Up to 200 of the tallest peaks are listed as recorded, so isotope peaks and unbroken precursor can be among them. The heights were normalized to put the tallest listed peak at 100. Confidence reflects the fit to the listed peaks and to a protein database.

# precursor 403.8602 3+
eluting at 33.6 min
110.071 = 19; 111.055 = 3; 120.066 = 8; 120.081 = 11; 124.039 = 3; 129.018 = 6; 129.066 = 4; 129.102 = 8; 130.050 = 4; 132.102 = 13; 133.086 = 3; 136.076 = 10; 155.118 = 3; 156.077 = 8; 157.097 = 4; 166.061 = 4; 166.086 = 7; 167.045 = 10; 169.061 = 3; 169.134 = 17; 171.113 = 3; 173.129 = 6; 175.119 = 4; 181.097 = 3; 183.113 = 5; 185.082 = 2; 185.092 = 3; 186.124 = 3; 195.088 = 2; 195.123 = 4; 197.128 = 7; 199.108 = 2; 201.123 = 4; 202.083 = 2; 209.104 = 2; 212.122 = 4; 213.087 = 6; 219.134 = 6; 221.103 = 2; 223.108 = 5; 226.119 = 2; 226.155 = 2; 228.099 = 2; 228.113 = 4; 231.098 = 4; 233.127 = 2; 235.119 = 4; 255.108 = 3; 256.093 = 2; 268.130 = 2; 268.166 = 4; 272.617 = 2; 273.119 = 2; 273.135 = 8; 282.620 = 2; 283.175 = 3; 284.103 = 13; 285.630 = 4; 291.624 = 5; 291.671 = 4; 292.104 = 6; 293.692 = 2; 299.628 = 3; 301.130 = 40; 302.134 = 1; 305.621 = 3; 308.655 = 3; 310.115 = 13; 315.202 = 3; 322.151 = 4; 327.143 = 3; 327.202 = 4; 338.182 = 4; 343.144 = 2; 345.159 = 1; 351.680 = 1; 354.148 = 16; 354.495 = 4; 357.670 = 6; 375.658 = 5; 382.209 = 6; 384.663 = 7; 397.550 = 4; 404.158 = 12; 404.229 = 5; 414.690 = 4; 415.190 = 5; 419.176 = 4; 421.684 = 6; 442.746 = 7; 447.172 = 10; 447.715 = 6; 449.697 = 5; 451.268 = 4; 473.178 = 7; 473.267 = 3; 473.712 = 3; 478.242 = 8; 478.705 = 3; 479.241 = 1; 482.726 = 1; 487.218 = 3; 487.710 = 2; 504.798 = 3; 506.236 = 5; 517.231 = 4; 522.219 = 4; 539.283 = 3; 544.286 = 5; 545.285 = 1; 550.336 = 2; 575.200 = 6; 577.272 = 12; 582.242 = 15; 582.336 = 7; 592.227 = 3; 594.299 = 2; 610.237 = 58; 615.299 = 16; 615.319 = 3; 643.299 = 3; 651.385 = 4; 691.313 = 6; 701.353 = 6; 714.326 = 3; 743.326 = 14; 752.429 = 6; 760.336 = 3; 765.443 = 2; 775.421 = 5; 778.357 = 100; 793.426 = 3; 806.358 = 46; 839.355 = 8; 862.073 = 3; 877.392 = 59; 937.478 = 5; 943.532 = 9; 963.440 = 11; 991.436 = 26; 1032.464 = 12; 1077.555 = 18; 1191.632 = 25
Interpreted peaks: 110.071 [immonium H], 132.102 [y1], 136.076 [immonium Y], 201.123 [y2-H2O], 219.134 [y2], 255.108 [int ANS-H2O], 268.166 [int PVA], 273.119 [int ANS], 273.135 [a2], 301.130 [b2], 302.134 [b2 13C], 305.621 [b5²⁺], 310.115 [int HGD], 354.148 [b6²⁺], 382.209 [int PVAN], 447.172 [int HGDH], 473.178 [b4], 487.218 [b9-H2O²⁺], 487.710 [b9-NH3²⁺], 582.242 [a5], 592.227 [b5-H2O], 610.237 [b5], 806.358 [b7], 877.392 [b8], 963.440 [a9], 991.436 [b9]
Top candidate: YHGDHPVANSL
Match confidence: firm
Next best: none found
Modified residues: none
Bonds covered: 8 of 10
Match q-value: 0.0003
Neutral mass: 1208.559 Da
Order not shown by the fragments: Y1-H2, G3-D4

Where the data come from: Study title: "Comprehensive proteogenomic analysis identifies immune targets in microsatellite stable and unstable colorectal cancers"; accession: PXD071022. The specimen is from Homo sapiens. The sample: material: primary tumor tissue (colon); clinical group: colorectal adenocarcinoma; extract: HLA class I peptides (W6/32 immunoprecipitation). The experiment did not involve protease digestion of the sample. MS instrument: Orbitrap Ascend.